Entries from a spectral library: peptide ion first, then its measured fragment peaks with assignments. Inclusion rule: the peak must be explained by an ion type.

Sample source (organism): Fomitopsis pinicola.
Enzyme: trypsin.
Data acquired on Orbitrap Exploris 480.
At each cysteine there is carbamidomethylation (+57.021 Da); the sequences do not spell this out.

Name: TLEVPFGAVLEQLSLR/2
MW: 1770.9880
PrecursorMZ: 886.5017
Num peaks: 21
120.081 34 immonium F
171.114 5 int. AV
175.119 13 y1
183.114 6 int. LS-H2O
187.144 35 a2
197.128 10 b2-H2O
201.123 14 int. LS
215.139 52 b2
217.134 12 int. PF-CO
228.134 5 int. GAV
229.119 7 int. EV
245.128 5 int. PF
326.173 11 b3-H2O
344.182 48 b3
373.186 6 int. PFGA
745.419 6 y6
858.500 13 y7
957.574 6 y8
1232.698 5 y11
1233.701 7 y11 isotope
1329.754 100 y12
P(correct): 99%

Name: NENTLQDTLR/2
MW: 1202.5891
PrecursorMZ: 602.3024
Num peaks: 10
175.119 94 y1
216.097 52 a2
226.082 29 b2-H2O
244.092 36 b2
504.276 24 y4
632.337 49 y5
745.415 49 y6
846.464 43 y7
943.479 27 y8-NH3
960.507 100 y8
P(correct): 99%

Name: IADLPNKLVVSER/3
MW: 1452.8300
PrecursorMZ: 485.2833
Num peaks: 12
157.134 76 a2
175.120 87 y1
300.156 45 b3
340.196 37 int. PNK
391.192 48 y3
490.260 55 y4
521.308 77 y9^2
589.333 100 y5
670.879 34 y12^2
702.416 51 y6
830.513 32 y7
1041.609 53 y9
P(correct): 99%

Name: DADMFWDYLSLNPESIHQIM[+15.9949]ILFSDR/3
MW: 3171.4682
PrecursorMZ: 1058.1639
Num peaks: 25
120.081 14 immonium F
173.128 11 int. LS-CO
175.119 25 y1
187.071 17 b2
201.124 11 int. LS
302.098 100 b3
360.155 31 y3-NH3
433.135 20 b4
524.249 14 y4
580.210 19 b5
637.332 13 y5
819.434 16 y14-CH4SO^2
851.432 34 y14^2
908.458 14 y15^2
946.534 14 y8-CH4SO
976.508 13 y17-CH4SO^2
1008.514 18 y17^2
1010.539 13 y8
1138.591 18 y9
1146.571 12 y19^2
1257.645 68 y10-H2O
1275.643 20 y10
1370.727 34 y11-H2O
1637.855 18 y14-CH4SO
1701.852 21 y14
P(correct): 99%